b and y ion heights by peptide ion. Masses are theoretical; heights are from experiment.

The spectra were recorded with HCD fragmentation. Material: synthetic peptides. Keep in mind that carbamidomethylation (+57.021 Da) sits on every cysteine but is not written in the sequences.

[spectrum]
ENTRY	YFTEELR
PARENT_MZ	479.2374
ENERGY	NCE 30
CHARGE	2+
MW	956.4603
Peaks
794.404 / 24 (y6)
647.336 / 100 (y5)
546.288 / 14 (y4)
417.246 / 9 (y3)
412.187 / 1 (b3)
397.706 / 1 (y6^2+)
324.172 / 1 (y5^2+)
311.139 / 10 (b2)
288.203 / 13 (y2)
273.648 / 1 (y4^2+)
175.119 / 6 (y1)

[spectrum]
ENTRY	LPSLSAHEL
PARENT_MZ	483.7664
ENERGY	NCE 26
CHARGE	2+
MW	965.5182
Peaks
853.441 / 16 (y8)
835.431 / 1 (b8)
756.389 / 28 (y7)
706.388 / 3 (b7)
669.357 / 6 (y6)
569.329 / 1 (b6)
556.273 / 9 (y5)
498.292 / 1 (b5)
469.241 / 2 (y4)
427.224 / 100 (y8^2+)
418.219 / 12 (b8^2+)
411.260 / 1 (b4)
398.203 / 3 (y3)
378.698 / 1 (y7^2+)
353.698 / 2 (b7^2+)
298.176 / 3 (b3)
261.145 / 1 (y2)
211.144 / 8 (b2)
132.102 / 1 (y1)

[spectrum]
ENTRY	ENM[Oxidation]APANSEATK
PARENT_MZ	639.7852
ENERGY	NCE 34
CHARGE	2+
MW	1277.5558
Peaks
1035.478 / 5 (y10)
888.442 / 21 (y9)
817.405 / 100 (y8)
720.352 / 11 (y7)
649.315 / 10 (y6)
535.272 / 5 (y5)
444.725 / 3 (y9^2+)
409.206 / 15 (y8^2+)
391.128 / 13 (b3)
319.198 / 4 (y3)
248.160 / 9 (y2)
244.093 / 10 (b2)
147.113 / 13 (y1)

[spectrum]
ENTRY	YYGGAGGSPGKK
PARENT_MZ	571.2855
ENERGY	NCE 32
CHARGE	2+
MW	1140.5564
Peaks
978.500 / 14 (y11)
815.437 / 100 (y10)
758.416 / 13 (y9)
701.394 / 8 (y8)
630.357 / 18 (y7)
489.754 / 14 (y11^2+)
429.282 / 15 (y4)
408.222 / 6 (y10^2+)
384.155 / 5 (b3)
327.134 / 14 (b2)
147.113 / 8 (y1)

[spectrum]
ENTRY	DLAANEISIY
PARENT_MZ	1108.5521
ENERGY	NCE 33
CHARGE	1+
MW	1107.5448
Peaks
814.394 / 9 (b8)
614.278 / 100 (b6)
485.235 / 23 (b5)
371.193 / 35 (b4)
300.155 / 68 (b3)
229.118 / 36 (b2)
182.081 / 8 (y1)

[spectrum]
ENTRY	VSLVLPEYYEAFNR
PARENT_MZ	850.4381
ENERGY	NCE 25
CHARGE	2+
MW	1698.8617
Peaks
1513.769 / 1 (y12)
1400.684 / 5 (y11)
1301.616 / 22 (y10)
1188.532 / 100 (y9)
1091.479 / 2 (y8)
962.437 / 4 (y7)
901.503 / 1 (b8)
799.373 / 4 (y6)
651.312 / 10 (y10^2+)
636.310 / 2 (y5)
594.770 / 16 (y9^2+)
512.344 / 13 (b5)
507.267 / 3 (y4)
436.230 / 1 (y3)
399.260 / 26 (b4)
300.192 / 25 (b3)
289.162 / 1 (y2)
187.108 / 2 (b2)
175.119 / 1 (y1)

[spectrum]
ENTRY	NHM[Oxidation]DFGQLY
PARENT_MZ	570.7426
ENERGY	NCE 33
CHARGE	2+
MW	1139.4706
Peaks
959.404 / 11 (b8)
846.320 / 100 (b7)
718.261 / 35 (b6)
661.240 / 35 (b5)
514.171 / 23 (b4)
480.206 / 5 (b8^2+)
423.664 / 7 (b7^2+)
399.145 / 8 (b3)
359.634 / 15 (b6^2+)
331.124 / 7 (b5^2+)
295.165 / 33 (y2)
257.589 / 2 (b4^2+)
252.109 / 25 (b2)
182.081 / 75 (y1)

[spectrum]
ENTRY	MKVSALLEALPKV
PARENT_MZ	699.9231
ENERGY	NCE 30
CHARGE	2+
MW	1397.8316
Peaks
1267.798 / 4 (y12)
1139.703 / 77 (y11)
1056.612 / 33 (b10)
1040.635 / 70 (y10)
953.603 / 18 (y9)
943.528 / 17 (b9)
882.566 / 23 (y8)
872.491 / 7 (b8)
769.482 / 23 (y7)
743.448 / 9 (b7)
656.398 / 15 (y6)
634.403 / 22 (y12^2+)
630.364 / 15 (b6)
527.355 / 14 (y5)
517.280 / 11 (b5)
472.268 / 2 (b9^2+)
456.318 / 14 (y4)
446.243 / 7 (b4)
385.245 / 2 (y7^2+)
359.211 / 54 (b3)
343.234 / 100 (y3)
260.143 / 66 (b2)
246.181 / 11 (y2)
118.086 / 1 (y1)

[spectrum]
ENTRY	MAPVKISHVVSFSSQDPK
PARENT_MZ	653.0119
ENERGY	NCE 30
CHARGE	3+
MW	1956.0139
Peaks
1093.552 / 4 (y10)
994.484 / 37 (y9)
913.494 / 5 (y17^2+)
895.416 / 50 (y8)
877.975 / 26 (y16^2+)
864.476 / 6 (b8)
829.449 / 6 (y15^2+)
808.384 / 14 (y7)
779.915 / 12 (y14^2+)
661.315 / 13 (y6)
574.283 / 5 (y5)
482.276 / 4 (b9^2+)
432.742 / 11 (b8^2+)
244.166 / 100 (y2)
203.085 / 20 (b2)
147.113 / 25 (y1)

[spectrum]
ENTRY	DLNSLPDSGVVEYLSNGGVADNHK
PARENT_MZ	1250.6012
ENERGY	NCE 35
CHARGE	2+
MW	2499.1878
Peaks
1502.737 / 16 (b14)
1502.723 / 16 (y14)
1403.655 / 19 (y13)
1274.612 / 27 (y12)
1111.549 / 43 (y11)
998.479 / 70 (b10)
998.465 / 70 (y10)
979.466 / 34 (y19^2+)
911.433 / 28 (y9)
797.390 / 40 (y8)
740.369 / 18 (y7)
683.347 / 8 (y6)
584.279 / 39 (y5)
543.277 / 13 (b5)
513.242 / 18 (y4)
430.193 / 100 (b4)
398.215 / 33 (y3)
343.161 / 53 (b3)
284.172 / 17 (y2)
229.118 / 65 (b2)
147.113 / 6 (y1)

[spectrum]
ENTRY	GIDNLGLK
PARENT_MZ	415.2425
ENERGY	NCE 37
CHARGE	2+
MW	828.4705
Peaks
659.372 / 45 (y6)
544.345 / 15 (y5)
400.183 / 38 (b4)
317.218 / 53 (y3)
260.197 / 39 (y2)
171.113 / 34 (b2)
147.113 / 100 (y1)

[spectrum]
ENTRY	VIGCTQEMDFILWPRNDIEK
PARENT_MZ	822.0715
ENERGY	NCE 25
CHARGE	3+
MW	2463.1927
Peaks
1181.497 / 2 (b10)
1170.627 / 4 (y9)
1126.527 / 100 (y18^2+)
1098.017 / 9 (y17^2+)
1095.030 / 18 (b18^2+)
1057.542 / 7 (y8)
1018.001 / 36 (y16^2+)
967.477 / 16 (y15^2+)
903.448 / 17 (y14^2+)
871.463 / 12 (y7)
838.927 / 11 (y13^2+)
774.410 / 3 (y6)
773.407 / 6 (y12^2+)
715.893 / 4 (y11^2+)
642.359 / 3 (y10^2+)
529.275 / 4 (y8^2+)
436.235 / 3 (y7^2+)
430.212 / 5 (b4)
389.239 / 2 (y3)
270.181 / 5 (b3)
213.160 / 27 (b2)
147.113 / 3 (y1)